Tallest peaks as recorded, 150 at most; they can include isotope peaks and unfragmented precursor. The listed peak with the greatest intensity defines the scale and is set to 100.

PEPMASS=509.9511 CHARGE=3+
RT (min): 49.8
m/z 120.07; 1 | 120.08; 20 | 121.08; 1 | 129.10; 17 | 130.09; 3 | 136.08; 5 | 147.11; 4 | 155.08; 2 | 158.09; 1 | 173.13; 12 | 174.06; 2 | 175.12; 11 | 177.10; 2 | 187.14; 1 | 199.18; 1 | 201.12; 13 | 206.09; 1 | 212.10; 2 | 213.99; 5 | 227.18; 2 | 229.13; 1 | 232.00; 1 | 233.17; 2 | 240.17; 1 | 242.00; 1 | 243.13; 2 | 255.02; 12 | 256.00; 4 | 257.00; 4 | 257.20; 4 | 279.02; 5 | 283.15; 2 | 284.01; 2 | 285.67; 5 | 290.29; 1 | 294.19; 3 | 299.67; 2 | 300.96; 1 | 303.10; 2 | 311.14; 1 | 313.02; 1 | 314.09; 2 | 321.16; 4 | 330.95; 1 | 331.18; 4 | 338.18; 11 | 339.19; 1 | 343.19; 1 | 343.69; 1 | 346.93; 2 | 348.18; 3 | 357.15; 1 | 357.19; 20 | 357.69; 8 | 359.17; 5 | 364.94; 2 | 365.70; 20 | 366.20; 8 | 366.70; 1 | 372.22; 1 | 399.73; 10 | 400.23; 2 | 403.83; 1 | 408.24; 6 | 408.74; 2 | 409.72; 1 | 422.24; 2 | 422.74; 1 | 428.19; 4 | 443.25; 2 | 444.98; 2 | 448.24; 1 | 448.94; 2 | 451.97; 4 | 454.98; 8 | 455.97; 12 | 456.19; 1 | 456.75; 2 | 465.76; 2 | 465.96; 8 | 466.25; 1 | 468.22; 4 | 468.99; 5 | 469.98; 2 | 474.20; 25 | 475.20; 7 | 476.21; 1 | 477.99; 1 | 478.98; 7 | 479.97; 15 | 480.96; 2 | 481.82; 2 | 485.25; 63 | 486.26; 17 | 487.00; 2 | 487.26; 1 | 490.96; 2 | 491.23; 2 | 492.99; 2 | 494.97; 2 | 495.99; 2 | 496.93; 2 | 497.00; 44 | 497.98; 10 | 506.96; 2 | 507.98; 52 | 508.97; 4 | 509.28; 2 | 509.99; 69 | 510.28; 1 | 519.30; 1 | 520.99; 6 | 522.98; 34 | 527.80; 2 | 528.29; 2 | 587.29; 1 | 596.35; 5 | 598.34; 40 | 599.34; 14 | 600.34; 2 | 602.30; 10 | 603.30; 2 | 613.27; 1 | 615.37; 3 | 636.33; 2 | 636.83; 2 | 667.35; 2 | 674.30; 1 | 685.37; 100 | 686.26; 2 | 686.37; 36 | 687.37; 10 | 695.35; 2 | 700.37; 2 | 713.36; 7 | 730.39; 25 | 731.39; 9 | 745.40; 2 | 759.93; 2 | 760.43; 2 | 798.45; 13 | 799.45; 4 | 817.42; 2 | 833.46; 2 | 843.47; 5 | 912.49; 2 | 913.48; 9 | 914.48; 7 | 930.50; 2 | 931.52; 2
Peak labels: 120.08 imm. F, 121.08 imm. F+i, 129.10 b2²⁺, 136.08 imm. Y, 155.08 internal-PG, 158.09 y1-NH3, 173.13 internal-IS-CO, 175.12 y1, 201.12 internal-IS, 212.10 internal-PGG, 240.17 b2-NH3, 243.13 y3²⁺, 257.20 b2, 283.15 internal-FY-CO, 299.67 y4²⁺, 311.14 internal-FY, 321.16 y2-NH3, 338.18 y2, 339.19 y2+i, 343.19 y5²⁺, 357.19 b7-NH3²⁺, 357.69 b7-NH3²⁺+i, 359.17 internal-PGGF, 365.70 b7²⁺, 366.20 b7²⁺+i, 366.70 b7²⁺+2i, 399.73 y6²⁺, 400.23 y6²⁺+i, 422.24 b8²⁺, 422.74 b8²⁺+i, 448.24 y7-H2O²⁺, 456.75 b9-H2O²⁺, 465.76 b9²⁺, 466.25 b9²⁺+i, 468.22 y3-NH3, 474.20 internal-PGGFD, 475.20 internal-PGGFD+i, 485.25 y3, 486.26 y3+i, 487.26 y3+2i, 587.29 internal-PGGFDI, 598.34 y4, 599.34 y4+i, 600.34 y4+2i, 615.37 b6, 636.33 y11²⁺, 667.35 y5-H2O, 685.37 y5, 686.37 y5+i, 687.37 y5+2i, 700.37 y12²⁺, 713.36 b7-NH3, 730.39 b7, 731.39 b7+i, 798.45 y6, 843.47 b8, 912.49 b9-H2O, 913.48 y7, 914.48 y7+i, 930.50 b9
Peptide candidates:
1. KKPGGFDISLFYR (99%)
PTMs: none | Monoisotopic mass: 1526.8245 Da | Error: +4.5 ppm | Explained intensity: 57% | Source protein: X-ray repair cross-complementing protein 6 (XRCC6, P12956) | Precursor neutral mass: 1526.831 Da | Residues whose order the peaks leave open: P3-F6

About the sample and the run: Material from Homo sapiens was analysed. Method used for fragmentation: HCD.